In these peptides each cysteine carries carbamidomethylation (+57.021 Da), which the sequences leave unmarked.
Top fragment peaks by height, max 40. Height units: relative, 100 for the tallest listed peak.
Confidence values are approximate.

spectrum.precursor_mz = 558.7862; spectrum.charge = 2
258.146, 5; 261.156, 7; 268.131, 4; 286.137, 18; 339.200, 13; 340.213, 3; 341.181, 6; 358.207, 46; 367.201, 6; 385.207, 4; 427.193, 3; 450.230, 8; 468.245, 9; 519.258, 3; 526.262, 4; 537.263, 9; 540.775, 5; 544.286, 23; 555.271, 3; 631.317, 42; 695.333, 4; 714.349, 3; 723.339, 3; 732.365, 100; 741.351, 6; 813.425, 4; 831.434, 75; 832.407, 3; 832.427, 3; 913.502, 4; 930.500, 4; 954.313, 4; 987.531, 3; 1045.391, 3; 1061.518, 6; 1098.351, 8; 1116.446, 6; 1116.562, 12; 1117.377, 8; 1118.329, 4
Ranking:
1. EGVVTSWPNK (secure)
Modifications: none
Theoretical neutral mass: 1115.5611 Da
Precursor mass error: -2.9 ppm
Bonds covered: 8 of 9
Measured neutral mass: 1115.558 Da
Peak labels: 258.146: a3, 261.156: y2, 268.131: b3-H2O, 286.137: b3, 341.181: y3-NH3, 358.207: y3, 385.207: b4, 468.245: b5-H2O, 544.286: y4, 555.271: b6-H2O, 631.317: y5, 714.349: y6-H2O, 732.365: y6, 741.351: b7-H2O, 813.425: y7-H2O, 831.434: y7, 930.500: y8, 987.531: y9, 1116.562: precursor

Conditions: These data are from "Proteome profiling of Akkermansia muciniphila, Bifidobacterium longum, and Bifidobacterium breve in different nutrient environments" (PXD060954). The sample was sourced from Akkermansia muciniphila ATCC BAA-835. Sample conditions: strain: ATCC BAA-835; treatment: monoculture; medium: BHI base medium; material: cell pellet; time: 24 h. Protease used: trypsin. Spectra from timsTOF Pro.